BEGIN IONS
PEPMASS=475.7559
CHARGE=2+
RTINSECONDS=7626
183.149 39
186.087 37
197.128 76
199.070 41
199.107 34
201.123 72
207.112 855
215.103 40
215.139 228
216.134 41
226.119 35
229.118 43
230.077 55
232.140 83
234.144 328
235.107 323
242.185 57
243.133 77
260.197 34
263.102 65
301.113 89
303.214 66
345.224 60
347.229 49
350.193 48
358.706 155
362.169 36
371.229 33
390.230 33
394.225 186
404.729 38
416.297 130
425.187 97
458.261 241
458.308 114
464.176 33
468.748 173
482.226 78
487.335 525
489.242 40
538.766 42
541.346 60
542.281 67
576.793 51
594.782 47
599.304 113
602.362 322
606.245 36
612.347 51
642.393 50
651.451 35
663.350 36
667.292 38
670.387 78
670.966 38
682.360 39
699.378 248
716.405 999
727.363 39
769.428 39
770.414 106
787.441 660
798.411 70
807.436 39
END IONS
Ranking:
#1 YANDALKR (high)
Molecular formula: C41H67N13O13 | Calculated mass: 949.4981 Da | Precursor mass error: -0.9 ppm | Explained intensity: 61% | Backbone bonds with an ion: 6 of 7 | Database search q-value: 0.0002 | Protein match: OmpA family protein (CT1353, Q8KCR0) | Taxon: Chlorobaculum tepidum | Measured neutral mass: 949.497 Da | Peptide ends: one end was not made by the enzyme
Identified fragments: 186.09 is int. AN, 207.11 is a2, 230.08 is int. ND, 235.11 is b2, 242.19 is int. LK, 301.11 is int. AND, 303.21 is y2, 350.19 is y6-NH3^2+, 358.71 is y6^2+, 394.23 is y7^2+, 416.30 is y3, 464.18 is b4, 487.34 is y4, 602.36 is y5, 699.38 is y6-NH3, 716.41 is y6, 769.43 is y7-H2O, 770.41 is y7-NH3, 787.44 is y7

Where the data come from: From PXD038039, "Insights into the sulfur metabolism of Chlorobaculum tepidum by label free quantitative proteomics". Sample species: Chlorobaculum tepidum TLS. The sample: material: whole cell lysate; time: 20 hours post incubation. The enzyme used for digestion was trypsin. Dissociation method: HCD.